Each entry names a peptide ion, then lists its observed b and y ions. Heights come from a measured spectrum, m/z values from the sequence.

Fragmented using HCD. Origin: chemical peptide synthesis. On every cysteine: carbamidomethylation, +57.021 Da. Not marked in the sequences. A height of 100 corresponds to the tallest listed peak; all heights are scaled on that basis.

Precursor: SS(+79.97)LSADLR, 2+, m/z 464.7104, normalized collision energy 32
175.119 17 y1
255.038 4 b2
281.153 1 y5 2+
288.203 91 y2
403.230 10 y3
474.267 19 y4
561.299 100 y5
674.383 9 y6

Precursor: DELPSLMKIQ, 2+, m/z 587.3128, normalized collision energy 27
147.076 8 y1
245.077 76 b2
260.160 3 y2
358.161 17 b3
388.255 6 y3
408.736 100 y7 2+
455.214 1 b4
465.278 17 y8 2+
519.296 8 y4
632.380 5 y5
719.412 8 y6
786.370 1 b7
816.465 75 y7
929.549 2 y8
1027.549 3 b9

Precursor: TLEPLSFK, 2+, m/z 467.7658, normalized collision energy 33
147.113 18 y1
215.139 59 b2
294.181 28 y2
296.179 8 y5 2+
344.182 4 b3
381.213 52 y3
494.297 14 y4
591.350 100 y5
720.393 46 y6
833.477 6 y7

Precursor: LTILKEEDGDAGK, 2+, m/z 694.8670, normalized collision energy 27
147.113 16 y1
204.134 29 y2
215.139 42 b2
275.171 74 y3
328.223 50 b3
390.198 3 y4
441.307 23 b4
447.220 47 y5
474.717 21 y9 2+
531.259 36 y10 2+
557.785 2 b10 2+
562.247 19 y6
569.402 6 b5
587.801 84 y11 2+
638.325 65 y12 2+
691.289 28 y7
698.445 16 b6
820.332 98 y8
827.487 8 b7
942.514 22 b8
948.427 100 y9
1061.511 64 y10
1114.563 27 b10
1174.595 22 y11
1185.600 7 b11
1242.621 7 b12
1275.643 2 y12

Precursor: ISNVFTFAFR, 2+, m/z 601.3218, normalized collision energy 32
175.119 8 y1
201.123 11 b2
315.166 20 b3
322.187 2 y2
393.224 6 y3
414.235 8 b4
540.293 12 y4
641.341 35 y5
788.409 100 y6
887.477 21 y7
1001.520 27 y8
1088.552 36 y9

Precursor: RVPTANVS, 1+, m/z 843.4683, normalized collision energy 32
256.177 86 b2
454.277 17 b4
525.314 25 b5
588.299 78 y6
639.357 76 b6
687.367 28 y7
738.426 100 b7